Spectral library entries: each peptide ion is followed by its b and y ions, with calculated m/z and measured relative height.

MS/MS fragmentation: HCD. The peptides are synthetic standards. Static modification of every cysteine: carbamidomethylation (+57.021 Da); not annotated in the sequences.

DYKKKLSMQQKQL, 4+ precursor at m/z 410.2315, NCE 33
132.1019  100.0 "y1"
260.1605  18.1 "y2"
279.0975  18.0 "b2"
288.5044  2.1 "b7³⁺"
332.1949  8.7 "b5²⁺"
374.8707  7.4 "b9³⁺"
388.2554  38.5 "y3"
388.7369  20.0 "b6²⁺"
407.1925  4.9 "b3"
411.2445  17.7 "y10³⁺"
432.2529  41.0 "b7²⁺"
488.2682  9.1 "y8²⁺"
497.7731  48.1 "b8²⁺"
502.9414  19.8 "b12³⁺"
535.2875  10.3 "b4"
552.3157  3.0 "y9²⁺"
561.8024  28.2 "b9²⁺"
625.8317  20.2 "b10²⁺"
663.3824  5.1 "b5"
689.8792  14.7 "b11²⁺"
776.4665  7.4 "b6"
863.4985  3.9 "b7"
994.5390  2.0 "b8"
1122.5975  4.1 "b9"

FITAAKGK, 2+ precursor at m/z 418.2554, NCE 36
147.1128  20.4 "y1"
204.1343  44.1 "y2"
261.1598  18.3 "b2"
332.2292  53.1 "y3"
362.2074  1.7 "b3"
403.2664  38.8 "y4"
474.3035  30.0 "y5"
575.3511  100.0 "y6"
688.4352  9.5 "y7"

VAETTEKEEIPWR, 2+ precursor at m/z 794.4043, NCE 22
171.1128  10.4 "b2"
175.1190  14.8 "y1"
300.1554  8.0 "b3"
401.2031  8.5 "b4"
458.2510  100.0 "y3"
571.3351  37.5 "y4"
594.3064  7.0 "y9²⁺"
631.2933  16.2 "b6"
644.8303  48.1 "y10²⁺"
700.3777  17.3 "y5"
709.3515  43.2 "y11²⁺"
744.8701  16.7 "y12²⁺"
759.3883  6.3 "b7"
829.4203  34.3 "y6"
888.4309  8.5 "b8"
957.5153  32.7 "y7"
1017.4735  29.5 "b9"
1086.5579  18.1 "y8"
1130.5576  52.2 "b10"
1187.6055  13.2 "y9"
1288.6532  9.2 "y10"
1413.6897  7.1 "b12"
1488.7329  5.4 "y12"

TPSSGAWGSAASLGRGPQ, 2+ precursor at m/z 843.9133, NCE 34
147.0764  13.1 "y1"
199.1077  23.6 "b2"
244.1292  16.1 "y2"
286.1397  6.2 "b3"
301.1506  7.9 "y3"
373.1718  4.5 "b4"
430.1932  4.7 "b5"
457.2518  2.0 "y4"
501.2303  14.0 "b6"
514.2732  22.8 "y5"
627.3573  9.6 "y6"
687.3097  4.4 "b7"
714.3893  25.6 "y7"
744.3311  3.7 "b8"
770.8788  1.8 "b17²⁺"
785.4265  31.9 "y8"
793.3895  7.6 "y17²⁺"
856.4636  26.3 "y9"
943.4955  29.1 "y10"
1000.5170  100.0 "y11"
1186.5963  73.1 "y12"
1257.6334  20.5 "y13"
1314.6549  27.5 "y14"
1401.6870  24.0 "y15"
1488.7190  26.1 "y16"

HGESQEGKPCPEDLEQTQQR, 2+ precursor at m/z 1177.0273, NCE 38
175.1190  39.8 "y1"
195.0876  83.6 "b2"
303.1775  10.6 "y2"
324.1302  61.0 "b3"
411.1623  34.8 "b4"
532.2838  18.9 "y4"
539.2208  58.0 "b5"
660.3423  43.7 "y5"
668.2634  94.1 "b6"
725.2849  32.5 "b7"
789.3849  16.2 "y6"
853.3799  98.5 "b8"
902.4690  100.0 "y7"
1017.4960  12.4 "y8"
1243.5913  40.4 "y10"
1500.6747  74.1 "y12"

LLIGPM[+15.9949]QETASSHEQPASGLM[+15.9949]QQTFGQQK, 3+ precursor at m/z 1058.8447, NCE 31
147.1128  8.4 "y1"
227.1754  100.0 "b2"
275.1714  11.1 "y2"
340.2595  5.8 "b3"
397.2809  3.9 "b4"
403.2299  3.8 "y3"
460.2514  33.3 "y4"
607.3198  19.4 "y5"
684.8325  4.5 "y12²⁺"
708.3675  25.3 "y6"
768.8774  30.1 "y14²⁺"
836.4261  11.0 "y7"
947.4542  7.9 "b18²⁺"
964.4847  15.0 "y8"
965.9575  3.9 "y17²⁺"
1009.4734  4.2 "y18²⁺"
1032.5070  3.6 "b20²⁺"
1111.5200  11.8 "y9"
1139.0319  15.2 "y21²⁺"
1203.5531  9.4 "y22²⁺"
1267.5824  7.4 "y23²⁺"
1281.6256  12.7 "y11"
1358.1412  7.5 "b25²⁺"
1368.6576  13.4 "y12"
1386.6520  22.1 "b26²⁺"
1389.6265  9.3 "y25²⁺"
1418.1372  20.7 "y26²⁺"
1439.6947  4.9 "y13"
1536.7476  27.7 "y14"

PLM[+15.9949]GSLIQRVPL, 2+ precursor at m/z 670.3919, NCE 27
132.1019  0.6 "y1"
211.1441  29.7 "b2"
229.1547  100.0 "y2"
328.2231  5.0 "y3"
358.1795  29.2 "b3"
415.2010  5.0 "b4"
484.3242  13.2 "y4"
502.2330  6.0 "b5"
506.7841  29.9 "b9²⁺"
556.3182  78.7 "b10²⁺"
565.3235  4.4 "y10²⁺"
604.8446  9.1 "b11²⁺"
612.3828  20.0 "y5"
615.3171  6.5 "b6"
621.8655  5.4 "y11²⁺"
725.4669  16.9 "y6"
728.4011  5.0 "b7"
838.5509  8.7 "y7"
856.4597  2.2 "b8"
925.5829  5.4 "y8"
982.6044  25.3 "y9"
1012.5608  3.6 "b9"
1111.6293  30.6 "b10"
1129.6398  21.8 "y10"
1242.7239  2.8 "y11"

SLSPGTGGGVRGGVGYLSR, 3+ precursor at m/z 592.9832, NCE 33
175.1190  5.0 "y1"
201.1234  28.2 "b2"
262.1510  0.6 "y2"
288.1554  8.1 "b3"
375.2350  1.1 "y3"
538.2984  0.6 "y4"
560.8147  2.4 "y11²⁺"
589.3254  6.8 "y12²⁺"
595.3198  2.6 "y5"
617.8362  27.2 "y13²⁺"
657.3203  1.3 "b8"
668.3600  27.3 "y14²⁺"
696.8707  65.6 "y15²⁺"
701.8573  0.6 "b16²⁺"
745.3972  100.0 "y16²⁺"
788.9131  63.0 "y17²⁺"
808.4312  3.4 "y8"

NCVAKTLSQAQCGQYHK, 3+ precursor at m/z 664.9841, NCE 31
147.1128  30.4 "y1"
275.0808  100.0 "b2"
284.1717  27.0 "y2"
374.1493  33.8 "b3"
396.6765  10.3 "y6²⁺"
445.1864  11.6 "b4"
460.7058  8.6 "y7²⁺"
496.2244  11.9 "y8²⁺"
501.7555  13.3 "b9²⁺"
573.2814  9.6 "b5"
632.3151  49.8 "y5"
660.3117  9.2 "y11²⁺"
710.8355  23.0 "y12²⁺"
792.3458  71.4 "y6"
810.4016  58.4 "y14²⁺"
859.9358  58.2 "y15²⁺"
920.4043  38.0 "y7"
939.9511  11.1 "y16²⁺"
991.4414  29.5 "y8"
1206.5320  13.8 "y10"

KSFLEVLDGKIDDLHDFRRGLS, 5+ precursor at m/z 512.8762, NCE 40
106.0499  26.5 "y1"
110.0706  74.2 "imm. H"
216.1343  8.8 "b2"
219.1339  4.6 "y2"
303.1683  3.9 "b5²⁺"
363.2027  17.4 "b3"
368.2166  72.0 "y6²⁺"
373.2133  4.0 "b10³⁺"
425.7301  8.6 "y7²⁺"
432.2565  6.9 "y4"
476.2867  26.4 "b4"
494.2596  21.7 "y8²⁺"
495.2687  9.2 "b9²⁺"
524.6145  3.4 "y13³⁺"
543.6216  16.1 "y14³⁺"
550.8016  77.9 "y9²⁺"
559.3162  3.6 "b10²⁺"
581.9639  21.8 "y15³⁺"
605.3293  34.0 "b5"
608.3151  54.8 "y10²⁺"
609.3159  10.7 "b16³⁺"
619.6586  6.1 "y16³⁺"
665.8286  60.9 "y11²⁺"
704.3978  16.3 "b6"
722.3706  100.0 "y12²⁺"
735.4260  13.4 "y6"
786.4181  7.5 "y13²⁺"
787.4272  3.3 "b14²⁺"
814.9288  27.2 "y14²⁺"
850.4530  4.7 "y7"
872.4423  20.1 "y15²⁺"
928.9843  4.5 "y16²⁺"

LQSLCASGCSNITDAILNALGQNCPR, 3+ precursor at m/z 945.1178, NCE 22
175.1190  10.9 "y1"
242.1499  9.9 "b2"
272.1717  37.8 "y2"
432.2024  20.7 "y3"
442.2660  6.8 "b4"
515.2484  8.0 "y9²⁺"
546.2453  23.4 "y4"
673.3338  9.2 "b6"
674.3039  16.2 "y5"
731.3253  100.0 "y6"
844.4094  45.8 "y7"
915.4465  20.9 "y8"
1029.4894  39.1 "y9"
1116.5284  8.3 "y21²⁺"
1142.5735  23.7 "y10"
1253.0858  10.2 "y23²⁺"
1578.6887  8.5 "b15"

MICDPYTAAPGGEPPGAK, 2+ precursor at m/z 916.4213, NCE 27
245.1318  17.0 "b2"
405.1625  19.1 "b3"
469.2769  58.7 "y5"
520.1894  26.9 "b4"
656.8303  13.4 "y14²⁺"
809.4152  100.0 "y9"
880.4523  47.5 "y10"
951.4894  27.5 "y11"
952.3903  10.0 "b8"
1023.4274  20.8 "b9"
1052.5371  27.9 "y12"
1215.6005  7.9 "y13"
1312.6532  67.3 "y14"
1427.6802  18.8 "y15"
1587.7108  9.0 "y16"

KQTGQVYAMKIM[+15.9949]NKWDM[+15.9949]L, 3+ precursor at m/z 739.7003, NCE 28
132.1019  14.5 "y1"
257.1608  34.8 "b2"
279.1373  67.7 "y2"
321.6821  7.4 "b6²⁺"
358.2085  19.8 "b3"
394.1642  30.9 "y3"
438.7323  9.8 "b8²⁺"
541.7541  9.1 "y8²⁺"
543.2885  28.0 "b5"
580.2436  22.1 "y4"
605.8016  15.4 "y9²⁺"
624.8421  29.7 "b11²⁺"
642.3569  57.5 "b6"
671.3218  24.4 "y10²⁺"
708.3385  26.9 "y5"
805.4203  28.1 "b7"
819.4287  27.0 "b14²⁺"
822.3815  37.2 "y6"
837.9062  14.6 "y13²⁺"
876.4574  58.2 "b8"
912.4684  22.1 "b15²⁺"
930.4463  35.0 "y15²⁺"
969.4169  42.5 "y7"
969.9819  49.0 "b16²⁺"
980.9701  100.0 "y16²⁺"
1007.4979  65.1 "b9"
1044.9994  55.3 "y17²⁺"
1082.5009  39.0 "y8"
1135.5929  13.0 "b10"
1210.5958  13.5 "y9"

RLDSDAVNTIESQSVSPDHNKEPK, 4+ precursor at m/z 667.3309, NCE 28
147.1128  2.0 "y1"
187.1077  0.9 "y3²⁺"
244.1656  22.4 "y2"
294.1428  1.0 "b5²⁺"
329.6614  5.8 "b6²⁺"
373.2082  1.4 "y3"
376.7061  2.4 "y6²⁺"
379.1956  7.1 "b7²⁺"
385.2194  2.2 "b3"
436.2170  6.4 "b8²⁺"
455.8968  0.7 "y12³⁺"
472.2514  0.9 "b4"
482.7460  6.3 "y8²⁺"
486.7409  29.2 "b9²⁺"
501.3031  1.2 "y4"
526.2620  8.5 "y9²⁺"
543.2829  2.4 "b10²⁺"
565.6163  2.3 "y15³⁺"
575.7962  6.6 "y10²⁺"
587.2784  18.7 "b5"
599.2989  5.5 "y16³⁺"
607.8042  1.8 "b11²⁺"
615.3461  2.3 "y5"
619.3122  17.0 "y11²⁺"
637.3132  1.7 "y17³⁺"
651.3203  1.2 "b12²⁺"
658.3155  90.7 "b6"
683.3415  8.1 "y12²⁺"
726.8575  41.0 "y13²⁺"
752.4050  5.1 "y6"
757.3839  50.0 "b7"
791.3788  100.0 "y14²⁺"
808.3860  1.9 "b22³⁺"
847.9208  32.6 "y15²⁺"
871.4268  18.4 "b8"
898.4447  18.9 "y16²⁺"
900.4421  0.9 "b17²⁺"
955.4661  32.0 "y17²⁺"
964.4847  6.1 "y8"
972.4745  15.3 "b9"
1005.0004  0.9 "y18²⁺"
1051.5167  8.2 "y9"
1085.5586  2.4 "b10"
1150.5851  1.1 "y10"
1237.6172  2.5 "y11"
1452.7078  0.7 "y13"